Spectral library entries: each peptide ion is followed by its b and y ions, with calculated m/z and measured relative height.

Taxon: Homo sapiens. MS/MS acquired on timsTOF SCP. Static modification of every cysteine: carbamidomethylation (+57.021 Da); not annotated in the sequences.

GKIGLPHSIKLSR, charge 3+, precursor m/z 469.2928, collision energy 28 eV
235.160	172	b5++
252.169	201	y4++
262.151	145	y2+
299.208	198	b3+
352.227	194	y6++
356.229	157	b4+
375.235	131	y3+
395.732	227	b8++
420.756	653	y7++
469.283	999	y8++
469.313	290	b5+
503.330	390	y4+
516.322	106	b10++
525.825	220	y9++
554.335	230	y10++
566.366	150	b6+
610.877	237	y11++
616.380	77	b12++
616.414	484	y5+
703.425	99	b7+
703.446	527	y6+
840.505	24	y7+
937.558	327	y8+
1107.663	104	y10+

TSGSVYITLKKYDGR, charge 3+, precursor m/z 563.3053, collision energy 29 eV
232.140	529	y2+
333.140	265	b4+
490.780	324	y8++
510.231	443	y4+
547.322	483	y9++
628.854	470	y10++
638.326	337	y5+
671.374	324	b12++
678.388	635	y11++
721.904	522	y12++
728.888	357	b13++
750.414	999	y13++
766.421	344	y6+
793.930	529	y14++
879.505	66	y7+

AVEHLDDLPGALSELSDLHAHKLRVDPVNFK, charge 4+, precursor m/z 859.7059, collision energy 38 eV
254.150	472	y4++
294.181	401	y2+
390.680	330	b7++
408.224	322	y3+
437.214	378	b4+
447.222	393	b8++
495.748	464	b9++
507.293	535	y4+
524.259	283	b10++
550.298	417	b5+
559.777	732	b11++
604.345	197	y5+
616.320	543	b12++
659.836	189	b13++
665.325	252	b6+
719.372	527	y6+
724.357	370	b14++
780.352	629	b7+
780.899	362	b15++
780.942	322	y13++
893.436	999	b8+
894.997	511	y15++
938.470	385	b18++
938.513	370	y16++
990.489	322	b9+
1047.510	150	b10+
1087.626	189	y9+
1103.092	433	y19++

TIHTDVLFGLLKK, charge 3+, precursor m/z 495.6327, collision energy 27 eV
215.139	329	b2+
275.208	207	y2+
352.198	774	b3+
353.237	432	y6++
388.292	999	y3+
453.246	372	b4+
501.376	402	y4+
558.397	871	y5+
568.273	463	b5+
605.845	140	b11++
635.880	360	y11++
667.341	445	b6+
669.893	274	b12++
705.466	372	y6+
780.425	341	b7+
818.550	213	y7+
1032.645	378	y9+
1097.599	512	b10+

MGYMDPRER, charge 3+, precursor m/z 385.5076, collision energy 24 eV
230.635	188	y3++
279.161	999	y4++
304.162	43	y2+
352.133	191	b3+
402.195	90	y6++
460.263	154	y3+
483.727	37	y7++
512.237	203	y8++
557.315	125	y4+
598.200	31	b5+
672.342	34	y5+

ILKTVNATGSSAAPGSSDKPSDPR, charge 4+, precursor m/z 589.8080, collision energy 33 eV
272.172	559	y2+
523.249	726	y10++
555.386	384	b5+
571.283	503	y5+
571.775	510	y11++
607.294	461	y12++
642.813	461	y13++
669.429	440	b6+
686.329	377	y14++
699.378	538	y6+
740.466	999	b7+
758.355	636	y16++
814.405	259	y7+
901.437	70	y8+
1045.491	175	y10+
1142.544	286	y11+

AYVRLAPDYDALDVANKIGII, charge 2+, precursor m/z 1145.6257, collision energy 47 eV
543.386	999	y5+
657.429	520	y6+
674.398	895	b6+
728.466	208	y7+
886.478	937	b8+
942.562	770	y9+
1235.605	603	b11+

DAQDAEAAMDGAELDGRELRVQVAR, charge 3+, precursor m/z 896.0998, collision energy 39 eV
315.130	421	b3+
421.272	595	y7++
430.157	223	b4+
473.283	371	y4+
501.194	586	b5+
592.355	999	y10++
630.237	165	b6+
649.868	339	y11++
701.274	586	b7+
706.410	809	y12++
772.311	561	b8+
834.961	611	y15++
1029.031	165	y19++

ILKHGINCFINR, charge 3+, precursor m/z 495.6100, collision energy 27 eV
289.162	280	y2+
355.176	448	y5++
402.246	583	y3+
468.758	591	b8++
492.329	400	b4+
497.250	464	y8++
549.314	368	y4+
549.351	168	b5+
565.780	583	y9++
629.827	999	y10++
662.435	216	b6+
686.369	448	y11++
709.345	448	y5+
776.478	392	b7+
823.388	224	y6+
993.493	232	y8+

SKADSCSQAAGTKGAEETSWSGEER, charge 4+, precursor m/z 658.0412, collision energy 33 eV
216.134	341	b2+
287.171	250	b3+
289.132	341	y5++
304.162	390	y2+
382.172	585	y6++
402.198	323	b4+
425.688	329	y7++
432.679	695	b8++
433.204	420	y3+
468.198	256	b9++
489.230	360	b5+
490.226	353	y4+
577.258	999	y5+
649.261	360	b6+
669.284	256	y12++
675.309	274	b14++
733.331	292	y13++
736.293	201	b7+
763.337	755	y6+
775.349	634	b16++
812.366	360	y15++
839.870	231	b17++
847.884	408	y16++
850.369	512	y7+
864.352	201	b8+
933.910	146	b19++
935.389	311	b9+
951.417	317	y8+
990.948	311	y19++
1006.426	231	b10+
1063.447	177	b11+
1164.495	61	b12+

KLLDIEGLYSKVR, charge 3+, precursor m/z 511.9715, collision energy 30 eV
326.692	554	y5++
355.270	491	b3+
383.235	531	y6++
402.282	237	y3+
411.745	243	y7++
470.297	999	b4+
489.314	572	y4+
532.809	358	y9++
583.381	433	b5+
646.864	364	y11++
652.378	826	y5+
712.424	219	b6+
769.445	525	b7+
822.483	196	y7+
882.529	231	b8+
951.526	248	y8+
1064.610	243	y9+

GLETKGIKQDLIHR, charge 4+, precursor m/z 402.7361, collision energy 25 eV
312.178	523	y2+
414.253	234	b8++
425.262	407	y3+
455.267	455	y7++
529.298	282	b5+
538.346	999	y4+
540.320	531	y9++
586.320	152	b6+
592.338	338	b11++
604.367	413	y10++
653.373	303	y5+
781.432	717	y6+